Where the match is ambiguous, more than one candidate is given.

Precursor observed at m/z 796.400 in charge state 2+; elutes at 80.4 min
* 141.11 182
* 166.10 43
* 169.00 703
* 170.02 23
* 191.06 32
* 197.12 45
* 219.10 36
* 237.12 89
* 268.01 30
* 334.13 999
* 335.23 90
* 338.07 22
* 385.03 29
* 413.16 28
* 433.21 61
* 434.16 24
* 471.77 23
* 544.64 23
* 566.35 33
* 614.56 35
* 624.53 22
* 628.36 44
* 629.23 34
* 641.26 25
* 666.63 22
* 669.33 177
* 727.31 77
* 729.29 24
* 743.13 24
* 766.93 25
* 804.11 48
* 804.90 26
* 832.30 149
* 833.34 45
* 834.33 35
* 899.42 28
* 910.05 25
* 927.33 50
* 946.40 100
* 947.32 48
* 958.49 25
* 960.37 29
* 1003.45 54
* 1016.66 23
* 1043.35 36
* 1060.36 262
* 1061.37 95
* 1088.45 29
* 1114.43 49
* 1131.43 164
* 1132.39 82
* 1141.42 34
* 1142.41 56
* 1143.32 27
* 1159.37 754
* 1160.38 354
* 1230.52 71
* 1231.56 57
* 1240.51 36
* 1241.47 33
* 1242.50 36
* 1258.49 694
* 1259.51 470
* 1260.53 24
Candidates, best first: {"AFIAEHYNGGVVPAF": "99%"}
Calculated monoisotopic mass: 1590.7831 Da; Backbone bonds with an ion: 8 of 14; Protein: Lipoprotein (HMPREF0389_01457, D6GTL9); Residues: 271-285; Taxon: Filifactor alocis; Measured neutral mass: 1590.785 Da
Interpreted peaks:
* 141.11 182 ?
* 166.10 43 y(1)
* 169.00 703 ?
* 170.02 23 ?
* 191.06 32 a(2)
* 197.12 45 ?
* 219.10 36 ?
* 237.12 89 y(2)
* 268.01 30 ?
* 334.13 999 y(3)
* 335.23 90 ?
* 338.07 22 ?
* 385.03 29 ?
* 413.16 28 ?
* 433.21 61 y(4)
* 434.16 24 y(4) iso1
* 471.77 23 ?
* 544.64 23 ?
* 566.35 33 ?
* 614.56 35 ?
* 624.53 22 ?
* 628.36 44 ?
* 629.23 34 ?
* 641.26 25 a(6)
* 666.63 22 ?
* 669.33 177 b(6)
* 727.31 77 ?
* 729.29 24 ?
* 743.13 24 ?
* 766.93 25 ?
* 804.11 48 ?
* 804.90 26 ?
* 832.30 149 b(7)
* 833.34 45 b(7) iso1
* 834.33 35 ?
* 899.42 28 ?
* 910.05 25 ?
* 927.33 50 ?
* 946.40 100 b(8)
* 947.32 48 b(8) iso1
* 958.49 25 ?
* 960.37 29 ?
* 1003.45 54 b(9)
* 1016.66 23 ?
* 1043.35 36 ?
* 1060.36 262 b(10) or y(10)
* 1061.37 95 ?
* 1088.45 29 ?
* 1114.43 49 ?
* 1131.43 164 a(11)
* 1132.39 82 ?
* 1141.42 34 b(11)-H2O
* 1142.41 56 b(11)-NH3
* 1143.32 27 b(11)-NH3 iso1
* 1159.37 754 b(11)
* 1160.38 354 b(11) iso1
* 1230.52 71 ?
* 1231.56 57 ?
* 1240.51 36 b(12)-H2O
* 1241.47 33 ?
* 1242.50 36 y(12)-H2O
* 1258.49 694 b(12)
* 1259.51 470 b(12) iso1
* 1260.53 24 ?

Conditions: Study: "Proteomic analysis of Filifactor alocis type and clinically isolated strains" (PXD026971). Organism: Filifactor alocis. Digested with trypsin. Fragmentation: HCD; instrument: Orbitrap Fusion. The fragment scans are low resolution (about ±0.5 m/z).